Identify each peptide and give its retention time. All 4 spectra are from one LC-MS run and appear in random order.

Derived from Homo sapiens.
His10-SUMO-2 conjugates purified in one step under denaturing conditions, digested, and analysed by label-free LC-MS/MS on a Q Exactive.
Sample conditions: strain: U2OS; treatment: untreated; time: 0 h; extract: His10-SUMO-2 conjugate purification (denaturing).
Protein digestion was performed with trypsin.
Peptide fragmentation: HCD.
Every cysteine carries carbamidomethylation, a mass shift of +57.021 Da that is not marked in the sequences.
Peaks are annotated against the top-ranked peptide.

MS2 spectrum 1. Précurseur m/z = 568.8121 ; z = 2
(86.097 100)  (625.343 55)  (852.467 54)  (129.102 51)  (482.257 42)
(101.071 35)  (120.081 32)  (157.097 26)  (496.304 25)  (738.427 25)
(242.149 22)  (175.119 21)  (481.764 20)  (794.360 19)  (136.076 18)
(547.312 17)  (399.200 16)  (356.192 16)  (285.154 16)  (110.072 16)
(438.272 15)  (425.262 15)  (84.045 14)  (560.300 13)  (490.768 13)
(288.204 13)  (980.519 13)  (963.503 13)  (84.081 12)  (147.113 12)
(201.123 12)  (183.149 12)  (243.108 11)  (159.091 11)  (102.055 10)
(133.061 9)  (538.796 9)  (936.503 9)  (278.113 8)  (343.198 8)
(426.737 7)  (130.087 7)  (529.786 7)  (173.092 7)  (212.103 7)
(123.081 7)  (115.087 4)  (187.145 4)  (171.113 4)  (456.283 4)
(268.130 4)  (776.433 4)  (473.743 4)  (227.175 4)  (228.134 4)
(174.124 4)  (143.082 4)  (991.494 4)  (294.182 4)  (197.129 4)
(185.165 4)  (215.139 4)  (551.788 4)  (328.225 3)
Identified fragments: 84.05: imm E-H2O; 86.10: imm L/I; 101.07: imm Q; 102.06: imm E; 110.07: imm H; 129.10: a1+; 157.10: b1+; 175.12: y1+; 228.13: internal-NI; 243.11: internal-QN; 268.13: b2-NH3+; 285.15: b2+; 288.20: y2+; 356.19: internal-QNI; 399.20: b3+; 425.26: y3+; 426.74: y7++; 481.76: b8++; 482.26: y8-NH3++; 490.77: y8++; 496.30: y4+; 560.30: p-NH3++; 625.34: y5+; 738.43: y6+; 852.47: y7+; 963.50: y8-NH3+; 980.52: y8+
Best match: [Carbamyl]-LQNIEAHLR (confidence 99%)
Eluted at 79.5 min

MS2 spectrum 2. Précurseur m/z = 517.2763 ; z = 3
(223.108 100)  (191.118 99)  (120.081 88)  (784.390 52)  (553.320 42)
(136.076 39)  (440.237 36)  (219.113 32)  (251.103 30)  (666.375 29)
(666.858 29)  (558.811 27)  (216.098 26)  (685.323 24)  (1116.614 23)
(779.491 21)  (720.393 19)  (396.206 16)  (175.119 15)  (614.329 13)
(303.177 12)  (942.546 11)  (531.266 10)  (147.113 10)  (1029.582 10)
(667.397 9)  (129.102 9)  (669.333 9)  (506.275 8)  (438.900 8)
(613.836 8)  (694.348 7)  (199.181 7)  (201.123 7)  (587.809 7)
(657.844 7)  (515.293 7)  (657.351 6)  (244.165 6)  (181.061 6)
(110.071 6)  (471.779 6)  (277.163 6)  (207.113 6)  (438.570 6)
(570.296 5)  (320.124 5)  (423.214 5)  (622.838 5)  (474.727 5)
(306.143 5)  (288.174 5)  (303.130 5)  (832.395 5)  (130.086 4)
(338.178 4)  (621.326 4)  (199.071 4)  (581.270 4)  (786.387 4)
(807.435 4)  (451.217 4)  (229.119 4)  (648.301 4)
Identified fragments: 110.07: imm H; 120.08: imm F; 136.08: imm Y; 175.12: y1+; 191.12: a2+; 216.10: internal-SQ; 219.11: b2+; 223.11: internal-SY-CO; 251.10: internal-SY; 277.16: y4++; 303.13: internal-SQS; 303.18: y2+; 306.14: b3+; 423.21: y3-NH3+; 440.24: y3+; 451.22: internal-SSYL; 471.78: y7++; 515.29: y8++; 553.32: y4+; 558.81: y9++; 613.84: y10-H2O++; 614.33: y10-NH3++; 622.84: y10++; 657.35: y11-H2O++; 657.84: y11-NH3++; 779.49: y6+; 942.55: y7+; 1029.58: y8+; 1116.61: y9+
Best match: AFSQSSYLIIHQR (confidence 99%)
Eluted at 57.1 min

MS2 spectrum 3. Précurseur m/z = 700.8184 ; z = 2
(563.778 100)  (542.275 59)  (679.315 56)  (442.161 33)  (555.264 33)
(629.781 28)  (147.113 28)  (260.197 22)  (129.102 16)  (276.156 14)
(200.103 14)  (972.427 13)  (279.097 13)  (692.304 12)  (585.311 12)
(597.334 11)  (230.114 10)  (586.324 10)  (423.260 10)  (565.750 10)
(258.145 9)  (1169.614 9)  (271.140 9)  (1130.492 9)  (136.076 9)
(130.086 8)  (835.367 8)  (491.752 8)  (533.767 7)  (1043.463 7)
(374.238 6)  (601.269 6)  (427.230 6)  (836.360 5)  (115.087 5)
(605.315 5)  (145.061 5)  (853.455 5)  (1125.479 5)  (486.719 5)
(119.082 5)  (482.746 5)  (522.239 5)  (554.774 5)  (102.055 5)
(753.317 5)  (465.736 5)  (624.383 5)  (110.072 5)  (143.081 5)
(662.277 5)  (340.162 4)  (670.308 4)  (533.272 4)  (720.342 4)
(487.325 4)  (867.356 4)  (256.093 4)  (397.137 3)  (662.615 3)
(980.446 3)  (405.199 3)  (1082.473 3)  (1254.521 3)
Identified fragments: 102.06: imm E; 110.07: imm H; 115.09: a1+; 129.10: y1-H2O+; 130.09: y1-NH3+; 143.08: b1+; 147.11: y1+; 200.10: b2+; 230.11: internal-ASA; 258.15: y2-H2O+; 271.14: b3+; 276.16: y2+; 340.16: b4-H2O+; 405.20: y3+; 486.72: y8++; 522.24: y9++; 565.75: y10++; 601.27: y11++; 605.32: y5+; 629.78: y12++; 692.30: p-NH3++; 720.34: y6+; 835.37: y7+; 972.43: y8+; 1043.46: y9+; 1125.48: b11+; 1130.49: y10+; 1254.52: b12+
Best match: [Carbamyl]-VGASAHDDSLEEK (confidence 99%)
Eluted at 29.4 min

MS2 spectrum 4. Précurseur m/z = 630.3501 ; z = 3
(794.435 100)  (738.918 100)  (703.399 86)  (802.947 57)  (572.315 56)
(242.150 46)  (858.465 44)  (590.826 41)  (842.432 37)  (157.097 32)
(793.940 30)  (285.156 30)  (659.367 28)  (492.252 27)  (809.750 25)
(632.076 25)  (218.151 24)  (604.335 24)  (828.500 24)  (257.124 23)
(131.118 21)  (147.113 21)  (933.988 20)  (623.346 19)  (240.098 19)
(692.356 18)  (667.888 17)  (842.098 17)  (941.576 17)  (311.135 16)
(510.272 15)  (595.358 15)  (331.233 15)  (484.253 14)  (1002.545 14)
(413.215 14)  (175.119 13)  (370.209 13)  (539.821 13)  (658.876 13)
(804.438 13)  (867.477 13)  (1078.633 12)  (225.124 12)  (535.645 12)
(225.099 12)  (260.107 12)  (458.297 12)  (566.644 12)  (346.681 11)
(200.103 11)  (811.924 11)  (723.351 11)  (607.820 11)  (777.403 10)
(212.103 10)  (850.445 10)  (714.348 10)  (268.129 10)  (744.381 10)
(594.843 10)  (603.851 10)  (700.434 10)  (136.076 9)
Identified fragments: 147.11: y1+; 157.10: b1+; 200.10: internal-QA; 218.15: y2+; 242.15: internal-IQ; 257.12: internal-QQ; 268.13: b2-NH3+; 285.16: b2+; 331.23: y3+; 370.21: internal-IQQ; 413.22: b3+; 484.25: b4+; 539.82: y9++; 603.85: y10++; 659.37: y11-NH3++; 667.89: y11++; 700.43: y6+; 703.40: y12++; 738.92: y13++; 794.44: y14-NH3++; 802.95: y14++; 828.50: y7+; 858.47: y15-NH3++; 941.58: y8+; 1078.63: y9+
Best match: [Carbamyl]-LQQAAQQHIQQQLLAK (confidence 99%)
Eluted at 80.2 min